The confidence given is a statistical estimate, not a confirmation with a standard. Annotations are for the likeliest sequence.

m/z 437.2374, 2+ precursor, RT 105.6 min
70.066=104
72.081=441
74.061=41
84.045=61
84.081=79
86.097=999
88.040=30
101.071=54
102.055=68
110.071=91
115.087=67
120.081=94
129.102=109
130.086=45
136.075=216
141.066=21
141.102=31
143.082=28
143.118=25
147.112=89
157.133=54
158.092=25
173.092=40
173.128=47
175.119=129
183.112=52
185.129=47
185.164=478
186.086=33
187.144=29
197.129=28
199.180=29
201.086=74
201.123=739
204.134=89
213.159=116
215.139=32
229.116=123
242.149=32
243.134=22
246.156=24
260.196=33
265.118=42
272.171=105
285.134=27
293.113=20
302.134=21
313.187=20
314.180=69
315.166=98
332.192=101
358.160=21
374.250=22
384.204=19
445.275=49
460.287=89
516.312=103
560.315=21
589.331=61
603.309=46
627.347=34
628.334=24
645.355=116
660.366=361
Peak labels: y1 = 147.112 | y2 = 204.134 | y3 = 332.192 | y4 = 445.275 | y5 = 516.312 | y6 = 645.355 | b2 = 229.116 | b3 = 358.160 | y1-H2O = 129.102 | y1-NH3 = 130.086 | y3-H2O = 314.180 | y3-NH3 = 315.166 | y6-H2O = 627.347 | y6-NH3 = 628.334 | a1 = 88.040 | a2 = 201.123 | internal AI-CO = 157.133 | internal QG-CO = 158.092 | internal EA-CO = 173.092 | internal AI = 185.129 | internal QG = 186.086 | internal EA = 201.086 | internal LE-CO = 215.139 | internal IQ = 242.149 | internal LE = 243.134 | internal AIQ = 313.187 | imm. E-H2O = 84.045 | imm. K-NH3 = 84.081 | imm. L/I = 86.097 | imm. Q = 101.071 | imm. E = 102.055
Best hit: DLEAIQGK
Reliability: near certain, 99%
Runners-up: none
Theoretical neutral mass: 872.4603 Da
Share of listed intensity explained: 54%
Cleavages seen: 6 of 7
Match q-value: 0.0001
Source protein: Spectrin beta chain (sptbn2, A0AB32TRJ9)
Residues: 1007-1014
Order taken from the database: D1-L2

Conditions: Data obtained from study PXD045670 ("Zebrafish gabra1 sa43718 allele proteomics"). This one is from Danio rerio. TCA precipitation, PreOmics iST tryptic digestion, C18 nanoLC (180 min gradient), Q Exactive Plus DDA top10 positive mode, label-free spectral counts. Sample details: material: whole brain homogenate. Digestion was done with trypsin.